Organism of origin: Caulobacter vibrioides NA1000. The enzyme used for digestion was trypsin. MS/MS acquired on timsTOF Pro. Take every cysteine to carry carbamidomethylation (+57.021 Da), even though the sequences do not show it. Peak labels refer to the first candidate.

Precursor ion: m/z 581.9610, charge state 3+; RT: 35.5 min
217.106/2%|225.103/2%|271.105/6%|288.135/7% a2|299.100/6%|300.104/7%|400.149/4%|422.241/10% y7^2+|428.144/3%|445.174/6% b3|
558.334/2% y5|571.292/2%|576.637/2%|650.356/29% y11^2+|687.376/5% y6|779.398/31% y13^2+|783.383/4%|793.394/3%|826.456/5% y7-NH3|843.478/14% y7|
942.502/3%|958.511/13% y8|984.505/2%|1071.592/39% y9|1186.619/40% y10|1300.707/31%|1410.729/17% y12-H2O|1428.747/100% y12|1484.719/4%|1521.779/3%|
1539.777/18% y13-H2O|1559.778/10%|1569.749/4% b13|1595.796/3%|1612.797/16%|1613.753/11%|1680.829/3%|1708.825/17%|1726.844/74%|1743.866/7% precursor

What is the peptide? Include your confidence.
WEELDLDRENGVIR
Confidence in the match: 0.99
Other possibilities: none

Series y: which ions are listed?
y5, y6, y7, y8, y9, y10, y11, y12 and y13.

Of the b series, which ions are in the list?
b3 and b13.